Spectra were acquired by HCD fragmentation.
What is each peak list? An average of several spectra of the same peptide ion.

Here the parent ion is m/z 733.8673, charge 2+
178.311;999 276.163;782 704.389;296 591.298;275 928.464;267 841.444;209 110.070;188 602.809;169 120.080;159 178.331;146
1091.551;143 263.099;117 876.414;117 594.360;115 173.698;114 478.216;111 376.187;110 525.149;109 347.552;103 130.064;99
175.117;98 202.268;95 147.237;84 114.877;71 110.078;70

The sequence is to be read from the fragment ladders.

The precursor at m/z 733.8673, charge 2+, has a neutral mass of 1465.720 Da.

From the C-terminus, the y series, with water plus one proton (19.018) as its origin:
y1 175.117: +156.099 = R
y2 276.163: +101.046 = T
y4 478.216: +202.053 = maybe D + S; order not shown
y5 591.298: +113.082 = L/I
y6 704.389: +113.091 = L/I
y7 841.444: +137.055 = H
y8 928.464: +87.020 = S
From the final y ion to the full peptide (MH+): 538.26 = residues left unassigned

b series | from N-terminus | start H+ (1.007):
b2 263.099: +262.092 = maybe D + F, or M + M; order not shown
b3 376.187: +113.088 = L/I
b? 876.414: +500.227 = residues left unassigned

Given the precursor mass, the b ion at 376.187 and the y ion at 928.464 break bonds that are 163.08 apart: Y

Result: <262.092>LYSHLL<202.053>TR, incomplete where a mass is shown. Leu and Ile weigh the same, so both are written L.

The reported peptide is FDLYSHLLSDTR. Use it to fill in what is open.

FD accounts for the 262.092 gap (calc. 262.095).
SD accounts for the 202.053 gap (calc. 202.059).
Its calculated mass is 1465.720 Da, and the precursor gives 1465.720.

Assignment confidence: firm, 99%
Explained peaks:
110.07 immonium H
120.08 immonium F
175.12 y1
263.10 b2
276.16 y2
376.19 b3
478.22 y4
591.30 y5
602.81 y10(2+)
704.39 y6
841.44 y7
876.41 b7
928.46 y8
1091.55 y9